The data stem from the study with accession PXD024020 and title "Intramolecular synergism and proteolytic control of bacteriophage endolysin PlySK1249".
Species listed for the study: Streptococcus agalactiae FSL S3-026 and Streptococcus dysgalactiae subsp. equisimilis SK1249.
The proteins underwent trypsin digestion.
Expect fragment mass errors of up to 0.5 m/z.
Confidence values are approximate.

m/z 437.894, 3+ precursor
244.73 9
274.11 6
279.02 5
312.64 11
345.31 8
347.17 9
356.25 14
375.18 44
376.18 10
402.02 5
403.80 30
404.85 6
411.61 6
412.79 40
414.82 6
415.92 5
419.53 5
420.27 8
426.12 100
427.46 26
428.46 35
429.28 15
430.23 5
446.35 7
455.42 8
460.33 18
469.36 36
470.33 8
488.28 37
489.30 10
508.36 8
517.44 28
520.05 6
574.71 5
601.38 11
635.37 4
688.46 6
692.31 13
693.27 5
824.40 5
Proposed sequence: YDHHASLITVR
Probability: 0.90
Monoisotopic mass: 1310.6731 Da
Share of listed intensity explained: 54%
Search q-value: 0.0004
Species: Streptococcus agalactiae
Measured neutral mass: 1310.660 Da
Marked peaks: y2 274.11; y3 375.18; y4 488.28; y4++ 244.73; y5 601.38; y6 688.46; y9++ 517.44; y10++ 574.71; b2 279.02; b5++ 312.64; b6++ 356.25; b7 824.40; b7++ 412.79; b8++ 469.36; b7-H2O++ 403.80; b8-H2O++ 460.33; b6-H2O++ or b9+++ 347.17; y3 M+1 376.18; y4 M+1 489.30